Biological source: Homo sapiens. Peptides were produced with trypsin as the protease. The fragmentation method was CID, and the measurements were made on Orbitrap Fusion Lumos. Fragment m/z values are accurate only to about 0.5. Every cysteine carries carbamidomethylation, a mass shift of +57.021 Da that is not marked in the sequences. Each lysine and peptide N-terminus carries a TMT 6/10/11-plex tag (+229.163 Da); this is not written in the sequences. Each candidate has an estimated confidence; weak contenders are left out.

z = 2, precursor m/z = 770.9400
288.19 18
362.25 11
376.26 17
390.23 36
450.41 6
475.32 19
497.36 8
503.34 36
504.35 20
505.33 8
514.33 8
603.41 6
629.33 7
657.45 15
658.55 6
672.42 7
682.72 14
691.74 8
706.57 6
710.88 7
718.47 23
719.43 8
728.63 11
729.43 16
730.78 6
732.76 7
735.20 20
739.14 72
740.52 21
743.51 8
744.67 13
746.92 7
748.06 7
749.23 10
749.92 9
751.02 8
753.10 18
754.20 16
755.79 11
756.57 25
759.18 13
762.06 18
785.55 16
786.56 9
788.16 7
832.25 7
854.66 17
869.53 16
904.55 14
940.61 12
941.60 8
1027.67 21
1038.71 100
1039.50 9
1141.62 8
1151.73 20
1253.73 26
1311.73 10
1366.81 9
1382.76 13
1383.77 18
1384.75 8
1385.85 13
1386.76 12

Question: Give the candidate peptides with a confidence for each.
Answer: CLPGVLASPELR
Probability correct: 0.99
Alternatives: none close

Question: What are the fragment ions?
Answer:
288.19	y2
362.25	a1
390.23	b1
475.32	a2
497.36	y4-NH3
503.34	b2
514.33	y4
629.33	a4
657.45	b4
658.55	b4 13C
672.42	y6
756.57	b5
762.06	precursor-H2O++
785.55	y7
786.56	y7 13C
869.53	b6
940.61	b7
941.60	y9
1027.67	b8
1038.71	y10
1151.73	y11
1253.73	b10
1366.81	b11

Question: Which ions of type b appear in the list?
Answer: b1, b2, b4, b5, b6, b7, b8, b10 and b11.

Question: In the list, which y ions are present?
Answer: y2, y4, y6, y7, y9, y10 and y11.

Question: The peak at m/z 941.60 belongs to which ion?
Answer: You are looking at y9 at m/z 941.60, which corresponds to the last 9 residues (GVLASPELR), charge 1+.